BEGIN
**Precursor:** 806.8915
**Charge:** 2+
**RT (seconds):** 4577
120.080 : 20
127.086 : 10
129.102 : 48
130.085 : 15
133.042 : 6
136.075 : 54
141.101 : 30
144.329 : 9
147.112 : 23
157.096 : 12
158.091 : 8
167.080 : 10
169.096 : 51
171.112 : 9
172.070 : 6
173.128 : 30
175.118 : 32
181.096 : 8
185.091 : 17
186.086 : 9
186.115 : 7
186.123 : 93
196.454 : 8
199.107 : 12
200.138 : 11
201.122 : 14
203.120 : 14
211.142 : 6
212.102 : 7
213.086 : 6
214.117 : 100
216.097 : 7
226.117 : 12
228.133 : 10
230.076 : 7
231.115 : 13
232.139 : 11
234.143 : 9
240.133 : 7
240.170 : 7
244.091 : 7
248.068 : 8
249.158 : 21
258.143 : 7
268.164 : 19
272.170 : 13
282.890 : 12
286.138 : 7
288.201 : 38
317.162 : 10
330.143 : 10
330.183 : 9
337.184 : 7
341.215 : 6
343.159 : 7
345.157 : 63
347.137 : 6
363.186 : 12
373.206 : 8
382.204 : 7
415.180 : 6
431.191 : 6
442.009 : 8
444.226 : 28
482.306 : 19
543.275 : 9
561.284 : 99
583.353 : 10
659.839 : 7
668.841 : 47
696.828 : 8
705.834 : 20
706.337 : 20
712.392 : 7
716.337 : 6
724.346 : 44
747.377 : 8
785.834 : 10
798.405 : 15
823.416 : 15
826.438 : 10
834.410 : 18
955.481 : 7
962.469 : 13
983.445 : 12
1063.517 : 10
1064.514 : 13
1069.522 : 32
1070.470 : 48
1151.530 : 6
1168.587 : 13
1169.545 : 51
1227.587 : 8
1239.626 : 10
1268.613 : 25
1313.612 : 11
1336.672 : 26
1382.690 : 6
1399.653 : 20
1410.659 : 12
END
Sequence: NVMVVSC(+57.02)VYPTSEK
ID confidence: secure
Other candidates: none in contention
PTMs: carbamidomethylation on C7; Theoretical neutral mass: 1611.7637 Da; Share of listed intensity explained: 50%; Protein match: Protein phosphatase 4, regulatory subunit 2a (LOC115585142, A0A671U2J7); Location: 132-145; Organism: Sparus aurata; Neutral mass: 1611.768 Da; Residues whose order the peaks leave open: N1-V2, P10-T11, S12-E13
Labelled peaks:
129.102,y(1)-H2O
130.085,y(1)-NH3
133.042,C(cam) immonium
136.075,Y immonium
147.112,y(1)
171.112,int. PT-CO
181.096,int. PT-H2O
186.123,a(2)
199.107,int. PT
203.120,int. VM-CO
214.117,b(2)
231.115,int. VM
248.068,int. SC(+57.02)
258.143,y(2)-H2O
286.138,int. PTS
317.162,a(3)
330.183,int. VMV
345.157,b(3)
347.137,int. VSC(+57.02)
363.186,y(3)
415.180,int. PTSE
444.226,b(4)
543.275,y(5)-H2O
561.284,y(5)
706.337,y(6)-H2O
724.346,y(6)
823.416,y(7)
983.445,y(8)
1070.470,y(9)
1151.530,y(10)-H2O
1169.545,y(10)
1268.613,y(11)
1399.653,y(12)
Probable co-eluting peptide: LYPAVNENETPLPR, charge 2, m/z 806.92; its peaks: y(1) 175.118, y(2) 272.170, y(4) 482.306, y(5) 583.353, y(6) 712.392, y(7) 826.438, y(8) 955.481, y(9) 1069.522, y(10) 1168.587, y(11) 1239.626, y(12) 1336.672

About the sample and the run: Sample species: Sparus aurata. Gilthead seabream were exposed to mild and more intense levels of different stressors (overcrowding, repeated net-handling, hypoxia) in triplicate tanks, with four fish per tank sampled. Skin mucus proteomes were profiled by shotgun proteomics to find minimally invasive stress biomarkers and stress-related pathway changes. Conditions of this sample: material: skin mucus; treatment: hypoxia. Proteolysis was carried out with trypsin. Instrument = Q Exactive.